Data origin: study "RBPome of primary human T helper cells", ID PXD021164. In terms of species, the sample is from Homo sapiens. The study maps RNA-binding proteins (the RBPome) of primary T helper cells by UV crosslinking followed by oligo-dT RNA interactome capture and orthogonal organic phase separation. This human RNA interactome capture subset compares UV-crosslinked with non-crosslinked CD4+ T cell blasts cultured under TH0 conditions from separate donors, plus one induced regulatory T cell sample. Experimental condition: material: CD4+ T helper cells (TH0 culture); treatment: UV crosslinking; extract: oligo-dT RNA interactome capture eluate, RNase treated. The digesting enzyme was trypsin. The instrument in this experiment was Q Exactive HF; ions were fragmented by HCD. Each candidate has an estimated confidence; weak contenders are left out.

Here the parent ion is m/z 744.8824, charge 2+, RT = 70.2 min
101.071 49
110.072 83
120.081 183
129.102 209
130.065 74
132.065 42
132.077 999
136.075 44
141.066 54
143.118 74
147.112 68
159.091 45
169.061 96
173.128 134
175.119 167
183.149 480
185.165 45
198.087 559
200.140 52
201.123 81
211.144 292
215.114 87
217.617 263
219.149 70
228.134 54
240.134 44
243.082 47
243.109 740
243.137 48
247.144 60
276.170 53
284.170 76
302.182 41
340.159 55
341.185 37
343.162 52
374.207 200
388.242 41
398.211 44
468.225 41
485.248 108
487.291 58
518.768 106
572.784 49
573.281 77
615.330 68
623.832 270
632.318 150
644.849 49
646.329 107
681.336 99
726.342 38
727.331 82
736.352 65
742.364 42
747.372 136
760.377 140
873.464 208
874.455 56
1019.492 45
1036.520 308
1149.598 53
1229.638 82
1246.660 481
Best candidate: [Carbamidomethyl]-GQPIYIQFSNHK
Probability: 70%
Interpreted peaks:
147.112 → y1+
284.170 → y2+
398.211 → y3+
485.248 → y4+
632.318 → y5+
760.377 → y6+
873.464 → y7+
1036.520 → y8+
518.768 → y8++
1149.598 → y9+
1246.660 → y10+
623.832 → y10++
243.109 → b2+
340.159 → b3+
129.102 → y1-H2O+
468.225 → y4-NH3+
742.364 → y6-H2O+
1019.492 → y8-NH3+
1229.638 → y10-NH3+
615.330 → y10-NH3++
215.114 → a2+
374.207 → internal PIY
487.291 → internal PIYI
101.071 → immonium Q
110.072 → immonium H
120.081 → immonium F
136.075 → immonium Y